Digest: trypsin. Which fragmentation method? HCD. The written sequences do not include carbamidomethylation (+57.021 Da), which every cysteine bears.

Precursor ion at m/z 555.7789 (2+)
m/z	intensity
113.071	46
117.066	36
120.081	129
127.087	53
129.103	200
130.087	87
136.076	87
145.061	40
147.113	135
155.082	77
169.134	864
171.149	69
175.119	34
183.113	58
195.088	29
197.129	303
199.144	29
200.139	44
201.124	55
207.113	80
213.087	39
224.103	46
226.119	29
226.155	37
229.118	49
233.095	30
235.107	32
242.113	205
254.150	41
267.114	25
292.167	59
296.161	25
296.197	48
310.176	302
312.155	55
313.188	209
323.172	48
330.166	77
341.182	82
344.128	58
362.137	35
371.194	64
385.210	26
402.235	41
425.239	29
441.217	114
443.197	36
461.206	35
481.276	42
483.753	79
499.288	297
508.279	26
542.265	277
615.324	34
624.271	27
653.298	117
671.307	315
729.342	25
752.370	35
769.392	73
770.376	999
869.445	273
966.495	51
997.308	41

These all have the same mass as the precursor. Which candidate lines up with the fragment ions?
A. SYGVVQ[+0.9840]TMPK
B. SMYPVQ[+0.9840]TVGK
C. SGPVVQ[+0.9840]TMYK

C (SGPVVQ[+0.9840]TMYK).

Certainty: almost certain
Interpreted peaks:
  147.113 y1
  310.176 y2
  441.217 y3
  542.265 y4
  671.307 y5
  770.376 y6
  869.445 y7
  966.495 y8
  483.753 y8++
  145.061 b2
  242.113 b3
  341.182 b4
  129.103 y1-H2O
  130.087 y1-NH3
  292.167 y2-H2O
  653.298 y5-H2O
  752.370 y6-H2O
  224.103 b3-H2O
  323.172 b4-H2O
  117.066 a2
  313.188 a4
  127.087 internal-GP-CO
  155.082 internal-GP
  169.134 internal-PV-CO
  171.149 internal-VV-CO
  197.129 internal-PV
  199.144 internal-VV
  201.124 internal-VQ[+0.9840]-CO
  229.118 internal-VQ[+0.9840]
  233.095 internal-TM
  254.150 internal-GPV
  296.197 internal-PVV
  312.155 internal-VQ[+0.9840]T-H2O
  330.166 internal-VQ[+0.9840]T
  344.128 internal-Q[+0.9840]TM-H2O
  362.137 internal-Q[+0.9840]TM
  425.239 internal-PVVQ[+0.9840]
  461.206 internal-VQ[+0.9840]TM
  136.076 immonium Y